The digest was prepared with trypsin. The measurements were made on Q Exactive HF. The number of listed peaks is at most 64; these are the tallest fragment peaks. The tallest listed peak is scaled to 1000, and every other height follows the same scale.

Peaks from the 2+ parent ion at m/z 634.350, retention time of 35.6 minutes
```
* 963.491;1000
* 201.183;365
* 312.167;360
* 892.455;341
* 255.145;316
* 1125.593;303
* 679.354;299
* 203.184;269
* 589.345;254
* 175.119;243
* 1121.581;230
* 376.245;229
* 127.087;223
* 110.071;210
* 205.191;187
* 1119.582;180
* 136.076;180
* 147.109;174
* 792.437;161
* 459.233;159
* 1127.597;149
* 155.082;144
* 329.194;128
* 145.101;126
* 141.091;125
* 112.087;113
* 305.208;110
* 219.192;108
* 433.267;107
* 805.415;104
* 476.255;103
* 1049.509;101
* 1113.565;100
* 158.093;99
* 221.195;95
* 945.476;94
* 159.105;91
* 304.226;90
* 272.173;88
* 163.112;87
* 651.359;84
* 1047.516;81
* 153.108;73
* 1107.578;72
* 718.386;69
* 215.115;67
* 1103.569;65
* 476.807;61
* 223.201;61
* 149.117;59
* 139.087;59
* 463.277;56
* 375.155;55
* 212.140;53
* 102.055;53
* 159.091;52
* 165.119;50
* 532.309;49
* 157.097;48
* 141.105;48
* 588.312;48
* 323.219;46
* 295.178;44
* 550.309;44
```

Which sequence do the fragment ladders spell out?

The precursor ion at m/z 634.350 carries charge 2+, so its neutral mass is 1266.685 Da.

y fragments, read from the C-terminus, starting with one water and one proton (19.018):
y1 175.119: +156.101 = R
y2 272.173: +97.054 = P
y3 329.194: +57.021 = G
y4 476.255: +147.061 = F
y5 589.345: +113.090 = L/I
y6 718.386: +129.041 = E
y7 805.415: +87.029 = S
y8 892.455: +87.040 = S
Delta mass, final y ion to intact peptide (MH+): 375.24 = A with the terminal +304.21

b ladder from the N-terminus, baseline proton = 1.007:
b1 376.245: +375.238 = A with the terminal +304.21
b2 463.277: +87.032 = S
b3 550.309: +87.032 = S
b4 679.354: +129.045 = E
b5 792.437: +113.083 = L/I

The matching sequence is (+304.21)-ASSELFGPR, which has a calculated mass of 1266.688 Da. These steps cannot tell L from I.

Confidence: 99%
Ion assignments: 175.12 y1, 272.17 y2, 329.19 y3, 476.26 y4, 589.35 y5, 295.18 y5²⁺, 718.39 y6, 805.42 y7, 892.46 y8, 376.25 b1, 463.28 b2, 550.31 b3, 679.35 b4, 792.44 b5, 158.09 y1-NH3, 255.15 y2-NH3, 312.17 y3-NH3, 459.23 y4-NH3, 532.31 b3-H2O, 651.36 a4, 102.06 imm E, 112.09 imm R-NH3